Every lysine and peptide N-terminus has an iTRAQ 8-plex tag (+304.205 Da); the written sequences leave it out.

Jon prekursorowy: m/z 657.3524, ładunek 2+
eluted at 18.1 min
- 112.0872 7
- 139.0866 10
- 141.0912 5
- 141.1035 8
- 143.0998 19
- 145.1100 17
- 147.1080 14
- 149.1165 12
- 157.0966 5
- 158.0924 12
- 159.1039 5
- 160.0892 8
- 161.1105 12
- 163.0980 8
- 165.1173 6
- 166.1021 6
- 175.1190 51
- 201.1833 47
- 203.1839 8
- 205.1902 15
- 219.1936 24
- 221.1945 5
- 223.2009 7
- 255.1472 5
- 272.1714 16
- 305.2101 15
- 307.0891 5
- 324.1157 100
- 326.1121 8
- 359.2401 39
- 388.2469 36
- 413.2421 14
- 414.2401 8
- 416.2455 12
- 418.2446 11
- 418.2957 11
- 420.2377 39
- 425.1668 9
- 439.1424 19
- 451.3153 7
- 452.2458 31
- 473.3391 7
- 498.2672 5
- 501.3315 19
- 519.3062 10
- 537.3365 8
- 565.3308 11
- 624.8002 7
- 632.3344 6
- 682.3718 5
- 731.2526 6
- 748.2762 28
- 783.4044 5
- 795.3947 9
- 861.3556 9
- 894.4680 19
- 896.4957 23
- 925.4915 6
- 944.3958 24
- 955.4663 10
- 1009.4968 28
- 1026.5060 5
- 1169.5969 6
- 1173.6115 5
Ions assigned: y(1) +R = 175.1190, y(3) +AL = 359.2401, y(6) +TGD = 632.3344, y(7) +Y = 795.3947, y(8) +V = 894.4680, b(1) +D = 420.2377, b(2) +V = 519.3062, b(3) +Y = 682.3718, b(6) +TGD = 955.4663, b(7) +A = 1026.5060, y(1)-NH3 = 158.0924, imm(R-NH3) = 112.0872, intact tag = 305.2101
Match: DVYTGDALR, secure
Formula: C50[13C]7H92N15[15N]O19
Calculated mass: 1312.6930 Da
Precursor error: -2.1 ppm
Explained intensity: 24%
From protein: Proteasome subunit beta (A0A3Q1FRC7)
Organism: Acanthochromis polyacanthus
Observed mass: 1312.690 Da

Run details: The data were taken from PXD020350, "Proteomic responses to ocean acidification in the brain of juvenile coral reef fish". The sample derives from Acanthochromis polyacanthus. Recorded for this sample: material: whole brain; time: juvenile, 5 weeks old; extract: protein, tryptic peptides, SCX fractionated; mixed channels: control and elevated CO2 (short-term, long-term, inter-generational) for sensitive and tolerant parental phenotypes. The sample was digested using trypsin. The instrument used was Q Exactive HF.